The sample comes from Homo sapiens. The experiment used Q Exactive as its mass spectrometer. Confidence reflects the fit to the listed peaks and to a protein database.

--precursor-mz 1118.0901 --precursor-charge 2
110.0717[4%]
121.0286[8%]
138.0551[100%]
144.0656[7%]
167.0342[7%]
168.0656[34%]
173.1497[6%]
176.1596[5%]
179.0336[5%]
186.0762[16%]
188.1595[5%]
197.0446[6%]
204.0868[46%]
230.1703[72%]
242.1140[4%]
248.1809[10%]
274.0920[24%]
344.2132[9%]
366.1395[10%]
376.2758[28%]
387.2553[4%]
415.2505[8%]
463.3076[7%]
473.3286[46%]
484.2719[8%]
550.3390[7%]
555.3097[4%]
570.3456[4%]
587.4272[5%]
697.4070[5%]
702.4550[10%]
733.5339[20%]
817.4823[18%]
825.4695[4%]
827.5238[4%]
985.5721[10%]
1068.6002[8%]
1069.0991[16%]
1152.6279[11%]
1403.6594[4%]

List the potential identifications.
[+229.1629]-K[+229.1629]DDVS[+79.9663]PVMQFSSK[+229.1629] (prob. 0.99)

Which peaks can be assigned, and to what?
230.17: whole tag, 376.28: y1, 463.31: y2, 550.34: y3, 587.43: b1, 697.41: y4, 702.46: b2, 817.48: b3, 825.47: y5, 985.57: b5-H3PO4, 1069.10: p-H3PO4++, 1152.63: y8

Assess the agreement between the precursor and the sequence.
That is an error of +1.3 ppm, since the calculated m/z is 1118.0886.

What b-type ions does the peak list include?
b1, b2 and b3.

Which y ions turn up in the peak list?
y1, y2, y3, y4, y5 and y8.